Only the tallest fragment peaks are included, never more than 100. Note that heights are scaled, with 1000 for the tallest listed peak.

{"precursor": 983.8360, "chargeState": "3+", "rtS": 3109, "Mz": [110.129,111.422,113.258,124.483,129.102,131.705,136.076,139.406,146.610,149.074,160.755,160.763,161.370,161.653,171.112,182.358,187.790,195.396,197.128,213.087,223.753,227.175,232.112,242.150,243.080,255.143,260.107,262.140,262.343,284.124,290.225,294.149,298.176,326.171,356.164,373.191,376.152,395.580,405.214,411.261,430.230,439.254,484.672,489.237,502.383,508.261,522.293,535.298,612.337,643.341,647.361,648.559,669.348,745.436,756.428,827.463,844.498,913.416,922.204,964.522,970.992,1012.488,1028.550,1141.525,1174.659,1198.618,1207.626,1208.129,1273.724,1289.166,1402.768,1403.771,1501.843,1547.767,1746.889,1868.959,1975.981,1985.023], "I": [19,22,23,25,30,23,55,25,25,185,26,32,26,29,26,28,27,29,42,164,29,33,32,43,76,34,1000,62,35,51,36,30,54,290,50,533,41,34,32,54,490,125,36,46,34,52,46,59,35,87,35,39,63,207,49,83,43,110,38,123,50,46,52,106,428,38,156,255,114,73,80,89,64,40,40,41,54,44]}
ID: MQLYPDILTEEDVEVPIHAINVPADK - 0.99
Modified residues: none
Elemental formula: C132H209N31O43S
Theoretical neutral mass: 2948.4841 Da
Mass error: +0.7 ppm
Explained intensity: 70%
Precursor neutral mass: 2948.486 Da
Order taken from the database: M1-Q2, P5-D12, P16-I17, N21-V22, P23-A24, D25-K26
Fragment assignments:
* 262.140 = y2
* 430.230 = y4
* 643.341 = y6
* 756.428 = y7
* 827.463 = y8
* 964.522 = y9
* 1174.659 = y11
* 1273.724 = y12
* 1402.768 = y13
* 1501.843 = y14
* 1207.626 = y22^2
* 1289.166 = y23^2
* 260.107 = b2
* 373.191 = b3
* 129.102 = y1-H2O
* 1198.618 = y22-H2O^2
* 243.080 = b2-NH3
* 356.164 = b3-NH3
* 232.112 = a2
* 197.128 = internal VP
* 213.087 = internal PD
* 227.175 = internal IL
* 242.150 = internal QL
* 284.124 = internal PAD
* 326.171 = internal PDI
* 376.152 = internal YPD
* 405.214 = internal QLY
* 439.254 = internal PDIL
* 489.237 = internal LYPD
* 669.348 = internal PDILTE
* 136.076 = imm Y
* 1208.129 = y22^2 13C
* 1403.771 = y13 13C

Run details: Taxon: Prevotella intermedia ATCC 25611 = DSM 20706. The sample: strain: ATCC 25611. Proteolysis: trypsin. The mass spectrometer was Orbitrap Fusion Lumos.